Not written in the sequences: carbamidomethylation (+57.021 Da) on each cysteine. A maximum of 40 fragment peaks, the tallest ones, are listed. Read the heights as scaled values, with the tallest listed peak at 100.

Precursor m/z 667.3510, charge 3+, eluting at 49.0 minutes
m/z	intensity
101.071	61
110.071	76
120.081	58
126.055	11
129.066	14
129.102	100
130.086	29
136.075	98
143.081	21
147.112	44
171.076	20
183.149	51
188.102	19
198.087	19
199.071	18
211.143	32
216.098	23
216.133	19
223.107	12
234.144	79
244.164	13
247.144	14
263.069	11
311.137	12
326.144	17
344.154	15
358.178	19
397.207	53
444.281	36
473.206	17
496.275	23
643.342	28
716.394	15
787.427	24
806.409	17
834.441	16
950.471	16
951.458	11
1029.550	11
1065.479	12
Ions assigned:
129.102,y1-H2O+
136.075,imm(Y)
234.144,y2+
110.071,imm(H)
147.112,y1+
444.281,y4+
130.086,y1-NH3+
787.427,y9+
216.098,internal-ASG
198.087,internal-ASG-H2O
216.133,y2-H2O+
834.441,b7+
716.394,y8+
1029.550,y11+
Best match: KYDLSNLHEIASGGAPLSK
Probability: 0.90
Theoretical neutral mass: 1999.0375 Da
Mass error: -3.1 ppm
Bonds covered: 7 of 18
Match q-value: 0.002
Residues whose order the peaks leave open: K1-L7, E9-I10, S12-A15, P16-L17

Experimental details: Digest: trypsin. MS instrument: Q Exactive | fragmentation: HCD.